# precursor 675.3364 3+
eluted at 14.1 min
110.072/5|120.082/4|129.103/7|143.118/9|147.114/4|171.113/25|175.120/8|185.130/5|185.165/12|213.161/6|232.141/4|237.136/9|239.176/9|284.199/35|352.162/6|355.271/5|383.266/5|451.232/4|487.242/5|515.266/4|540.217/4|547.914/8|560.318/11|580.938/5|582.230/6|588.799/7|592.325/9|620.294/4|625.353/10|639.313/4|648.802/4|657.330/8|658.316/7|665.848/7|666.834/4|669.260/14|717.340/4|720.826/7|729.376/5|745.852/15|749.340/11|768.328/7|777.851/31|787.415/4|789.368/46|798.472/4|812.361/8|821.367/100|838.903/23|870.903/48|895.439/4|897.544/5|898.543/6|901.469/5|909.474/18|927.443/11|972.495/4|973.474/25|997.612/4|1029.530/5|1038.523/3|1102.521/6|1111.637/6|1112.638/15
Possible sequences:
* VAIVSGGGSGHEPM(ox)HGGFVGR (0.99)
Modified residues: oxidation on M14
Calculated mass: 2022.9694 Da
Precursor error: +8.9 ppm
Explained intensity: 72%
Bonds covered: 14 of 20
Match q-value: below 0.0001
Source protein: phosphoenolpyruvate--glycerone phosphotransferase (DVU_0979, Q72DF0)
Neutral mass: 2022.987 Da
Residues the ladder does not order: V1-A2, G8-S9, P13-M14, G16-V19
Marked peaks: imm H 110.07, imm F 120.08, a(2)+ 143.12, b(2)+ 171.11, y(1)+ 175.12, internal-AI 185.13, internal-IV-CO 185.17, internal-IV 213.16, y(2)+ 232.14, b(3)+ 284.20, a(4)+ 355.27, b(4)+ 383.27, y(9)++ 487.24, y(18)+++ 580.94, y(6)+ 592.33, y(11)++ 620.29, y(12)++ 648.80, y(15)-CH4SO++ 717.34, y(14)++ 720.83, y(7)+ 729.38, y(16)-CH4SO++ 745.85, y(15)++ 749.34, y(16)++ 777.85, y(17)-CH4SO++ 789.37, y(17)-H2O++ 812.36, y(17)++ 821.37, y(18)-CH4SO++ 838.90, y(18)++ 870.90, y(19)-CH4SO++ 895.44, y(9)-CH4SO+ 909.47, y(19)++ 927.44, y(9)+ 973.47, y(10)-CH4SO+ 1038.52, y(10)+ 1102.52

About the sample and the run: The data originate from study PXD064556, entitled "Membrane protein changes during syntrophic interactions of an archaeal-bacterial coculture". The study's record names Nitratidesulfovibrio vulgaris str. Hildenborough and Methanococcus maripaludis S2. The proteins were cleaved with trypsin. MS2 spectra: HCD, acquired on Orbitrap Exploris 480.